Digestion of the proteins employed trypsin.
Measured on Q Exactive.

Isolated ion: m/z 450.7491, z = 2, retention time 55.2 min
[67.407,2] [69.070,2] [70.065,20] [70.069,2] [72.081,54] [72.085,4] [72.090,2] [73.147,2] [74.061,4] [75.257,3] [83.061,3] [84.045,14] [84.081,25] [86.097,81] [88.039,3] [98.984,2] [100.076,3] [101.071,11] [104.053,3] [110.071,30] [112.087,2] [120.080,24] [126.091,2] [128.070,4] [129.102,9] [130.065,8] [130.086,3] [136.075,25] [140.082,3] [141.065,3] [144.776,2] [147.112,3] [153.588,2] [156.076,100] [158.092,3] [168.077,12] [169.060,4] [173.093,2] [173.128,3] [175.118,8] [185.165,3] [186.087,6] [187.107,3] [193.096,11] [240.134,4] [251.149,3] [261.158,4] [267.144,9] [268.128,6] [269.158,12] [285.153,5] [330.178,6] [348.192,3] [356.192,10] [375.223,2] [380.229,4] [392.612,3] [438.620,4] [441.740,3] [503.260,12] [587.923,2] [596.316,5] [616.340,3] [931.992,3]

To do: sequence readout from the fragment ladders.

Precursor m/z = 450.7491, charge = 2+, neutral mass = 899.484 Da.

y series, read from the C-terminus, starting from water plus a proton (19.018):
y1 156.076: +137.058 = H
y2 269.158: +113.082 = L/I
y3 356.192: +87.034 = S
y4 503.260: +147.068 = F
y5 616.340: +113.080 = L/I
Gap from the last y ion to MH+: 284.15 = a mass that would fit Q + R

In the b series, reading runs from the N-terminus and begins at a proton (1.007):
b2 186.087: +185.080 = a mass that would fit A + N, or G + Q
b3 285.153: +99.066 = V

Combined: [185.080 Da]VLFSLH. These steps give only the mass of each gap. L is written for L/I.

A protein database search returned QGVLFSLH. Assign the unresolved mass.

QG weighs 185.080, for the gap of 185.080.
Whole peptide: calculated 899.487 Da, measured 899.484.

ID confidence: high, 99%
Explained peaks: 156.076 is y1; 269.158 is y2; 356.192 is y3; 503.260 is y4; 616.340 is y5; 186.087 is b2; 285.153 is b3; 251.149 is y2-H2O; 168.077 is b2-H2O; 169.060 is b2-NH3; 267.144 is b3-H2O; 268.128 is b3-NH3; 380.229 is b4-H2O; 101.071 is a1; 158.092 is a2; 441.740 is precursor-H2O^2+; 261.158 is int(LF); 330.178 is int(LFS-H2O); 348.192 is int(LFS); 72.081 is immonium V; 84.045 is immonium Q-NH3; 86.097 is immonium L/I; 110.071 is immonium H; 120.080 is immonium F